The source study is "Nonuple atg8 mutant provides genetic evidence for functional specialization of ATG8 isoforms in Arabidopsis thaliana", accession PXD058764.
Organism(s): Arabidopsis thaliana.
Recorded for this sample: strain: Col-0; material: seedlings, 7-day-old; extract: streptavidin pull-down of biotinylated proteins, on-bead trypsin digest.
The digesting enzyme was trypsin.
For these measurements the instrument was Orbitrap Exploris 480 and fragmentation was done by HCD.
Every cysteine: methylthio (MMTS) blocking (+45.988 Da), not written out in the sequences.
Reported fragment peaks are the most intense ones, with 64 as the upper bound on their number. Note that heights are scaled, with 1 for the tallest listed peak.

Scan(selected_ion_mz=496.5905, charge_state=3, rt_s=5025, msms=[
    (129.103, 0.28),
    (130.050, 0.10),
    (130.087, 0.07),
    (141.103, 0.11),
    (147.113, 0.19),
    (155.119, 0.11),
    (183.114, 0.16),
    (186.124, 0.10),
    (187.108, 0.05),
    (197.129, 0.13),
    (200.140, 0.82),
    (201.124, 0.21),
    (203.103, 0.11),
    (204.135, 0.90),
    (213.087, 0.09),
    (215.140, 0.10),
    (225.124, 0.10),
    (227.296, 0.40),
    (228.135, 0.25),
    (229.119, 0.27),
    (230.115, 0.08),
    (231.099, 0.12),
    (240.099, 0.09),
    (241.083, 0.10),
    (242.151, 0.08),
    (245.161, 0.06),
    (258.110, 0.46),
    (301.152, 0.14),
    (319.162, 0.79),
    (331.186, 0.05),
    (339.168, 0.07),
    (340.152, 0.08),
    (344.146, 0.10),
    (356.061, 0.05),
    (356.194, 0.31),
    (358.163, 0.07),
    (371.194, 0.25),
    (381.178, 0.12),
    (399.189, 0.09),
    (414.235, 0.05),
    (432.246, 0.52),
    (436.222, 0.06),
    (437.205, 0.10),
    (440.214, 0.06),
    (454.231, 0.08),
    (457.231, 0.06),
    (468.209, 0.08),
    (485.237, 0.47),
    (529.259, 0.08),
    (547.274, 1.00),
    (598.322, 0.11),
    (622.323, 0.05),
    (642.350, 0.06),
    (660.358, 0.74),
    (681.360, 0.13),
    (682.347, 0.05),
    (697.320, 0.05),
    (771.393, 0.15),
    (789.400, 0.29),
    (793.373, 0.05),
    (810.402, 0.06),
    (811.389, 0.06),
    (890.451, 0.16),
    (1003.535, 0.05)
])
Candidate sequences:
- NIQELTELDIDGK | 99%
PTMs: none; Molecular formula: C63H106N16O25; Theoretical neutral mass: 1486.7515 Da; Error: -1.2 ppm; Backbone bonds with an ion: 11 of 12; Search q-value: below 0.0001; Observed mass: 1486.750 Da; Order not fixed by the main ion series: N1-I2
Peak annotations:
129.103 y1-H2O
130.087 y1-NH3
147.113 y1
186.124 y2-H2O
187.108 y2-NH3
197.129 int LT-H2O
200.140 a2
201.124 int LD-CO
203.103 int TE-CO
204.135 y2
213.087 int TE-H2O
215.140 int LT
228.135 b2
229.119 int LD
230.115 int QE-CO
231.099 int TE
240.099 int QE-H2O
242.151 int IQ
258.110 int QE
301.152 y3-H2O
319.162 y3
339.168 b3-NH3
340.152 int ELD-H2O
344.146 int DID
356.194 b3
358.163 int ELD
371.194 int IQE
414.235 y4-H2O
432.246 y4
457.231 int LDID
468.209 b4-NH3
485.237 b4
529.259 y5-H2O
547.274 y5
598.322 b5
642.350 y6-H2O
660.358 y6
681.360 b6-H2O
682.347 b6-NH3
771.393 y7-H2O
789.400 y7
810.402 b7-H2O
811.389 b7-NH3
890.451 y8
1003.535 y9